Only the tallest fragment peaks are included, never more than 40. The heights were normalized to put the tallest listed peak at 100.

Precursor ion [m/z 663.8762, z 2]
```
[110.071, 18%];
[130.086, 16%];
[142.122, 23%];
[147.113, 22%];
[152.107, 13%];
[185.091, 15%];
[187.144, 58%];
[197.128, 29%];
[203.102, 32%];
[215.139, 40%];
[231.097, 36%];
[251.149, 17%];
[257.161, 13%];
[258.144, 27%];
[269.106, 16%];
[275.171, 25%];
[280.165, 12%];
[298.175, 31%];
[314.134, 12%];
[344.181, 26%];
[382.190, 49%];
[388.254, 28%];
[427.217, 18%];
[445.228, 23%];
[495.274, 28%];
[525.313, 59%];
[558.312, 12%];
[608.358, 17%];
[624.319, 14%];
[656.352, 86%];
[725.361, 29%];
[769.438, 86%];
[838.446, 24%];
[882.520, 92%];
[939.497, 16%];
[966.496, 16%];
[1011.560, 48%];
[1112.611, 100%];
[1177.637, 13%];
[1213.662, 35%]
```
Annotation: 147.11 = y1, 275.17 = y2, 388.25 = y3, 525.31 = y4, 656.35 = y5, 769.44 = y6, 882.52 = y7, 1011.56 = y8, 1112.61 = y9, 1213.66 = y10, 215.14 = b2, 445.23 = b4, 558.31 = b5, 939.50 = b8, 130.09 = y1-NH3, 257.16 = y2-H2O, 258.14 = y2-NH3, 197.13 = b2-H2O, 298.18 = b3-H2O, 427.22 = b4-H2O, 187.14 = a2, 185.09 = int(TT-H2O), 203.10 = int(TT), 231.10 = int(TE), 251.15 = int(HI), 269.11 = int(MH), 344.18 = int(TEL), 382.19 = int(IMH), 495.27 = int(LIMH), 110.07 = imm(H)
Peptide: LTTELIMHIQK, 0.99
Error: +0.1 ppm; Bonds covered: 10 of 10; Residues whose order the peaks leave open: none

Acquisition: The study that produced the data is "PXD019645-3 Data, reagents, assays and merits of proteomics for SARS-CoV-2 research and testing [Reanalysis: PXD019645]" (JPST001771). Recorded for this sample: material: cells. Digestion enzyme: trypsin. The peptides were measured on Orbitrap Fusion Lumos.